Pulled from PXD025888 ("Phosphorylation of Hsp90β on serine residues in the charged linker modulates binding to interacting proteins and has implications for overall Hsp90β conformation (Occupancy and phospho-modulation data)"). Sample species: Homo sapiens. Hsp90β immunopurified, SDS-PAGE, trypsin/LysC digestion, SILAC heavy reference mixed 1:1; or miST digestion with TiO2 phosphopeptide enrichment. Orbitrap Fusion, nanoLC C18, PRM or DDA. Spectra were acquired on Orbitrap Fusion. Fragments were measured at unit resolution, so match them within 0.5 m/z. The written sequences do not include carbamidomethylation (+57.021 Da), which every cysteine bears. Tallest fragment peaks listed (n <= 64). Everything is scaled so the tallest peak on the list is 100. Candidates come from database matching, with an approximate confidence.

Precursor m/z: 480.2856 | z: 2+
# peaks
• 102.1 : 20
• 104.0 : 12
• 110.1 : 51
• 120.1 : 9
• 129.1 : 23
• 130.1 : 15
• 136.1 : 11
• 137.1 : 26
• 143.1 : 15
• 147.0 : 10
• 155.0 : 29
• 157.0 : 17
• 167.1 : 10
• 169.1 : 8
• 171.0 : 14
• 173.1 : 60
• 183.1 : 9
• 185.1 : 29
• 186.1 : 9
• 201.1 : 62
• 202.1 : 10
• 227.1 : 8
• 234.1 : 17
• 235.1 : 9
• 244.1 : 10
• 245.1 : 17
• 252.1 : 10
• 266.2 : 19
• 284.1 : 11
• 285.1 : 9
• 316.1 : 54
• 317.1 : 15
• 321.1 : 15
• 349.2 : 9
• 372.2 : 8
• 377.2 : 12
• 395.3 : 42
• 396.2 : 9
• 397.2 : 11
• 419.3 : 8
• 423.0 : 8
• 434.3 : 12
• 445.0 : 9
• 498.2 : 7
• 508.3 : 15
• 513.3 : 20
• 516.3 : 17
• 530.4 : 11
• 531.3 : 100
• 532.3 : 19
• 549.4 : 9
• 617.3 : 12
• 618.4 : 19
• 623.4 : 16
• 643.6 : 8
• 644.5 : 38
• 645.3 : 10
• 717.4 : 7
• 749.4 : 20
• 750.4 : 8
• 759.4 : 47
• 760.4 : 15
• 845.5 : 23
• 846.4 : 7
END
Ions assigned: 531.3 y4, 201.1 b2, 173.1 a2, 316.1 b3, 759.4 y6, 644.5 y5, 155.0 y1, 137.1 y1-H2O, 532.3 y4 13C, 266.2 y4++, 760.4 y6 13C, 321.1 y2, 434.3 y3, 645.3 y5 13C, 445.0 y7++, 183.1 b2-H2O, 498.2 a5
Top hit: AEDLPLR[Label:13C(6)15N(4)]K[Label:13C(6)15N(2)]
Estimated confidence: 99%
PTMs: a heavy SILAC label on R7 and a heavy SILAC label on K8; Monoisotopic mass: 958.5566 Da; Mass error: -0.0 ppm; Explained intensity: 44%; Bond coverage: 7 of 7; Protein: Extended synaptotagmin-1 (ESYT1, Q9BSJ8); Location: 807-814; Protein's organism: Homo sapiens; Observed mass: 958.557 Da; Order taken from the database: none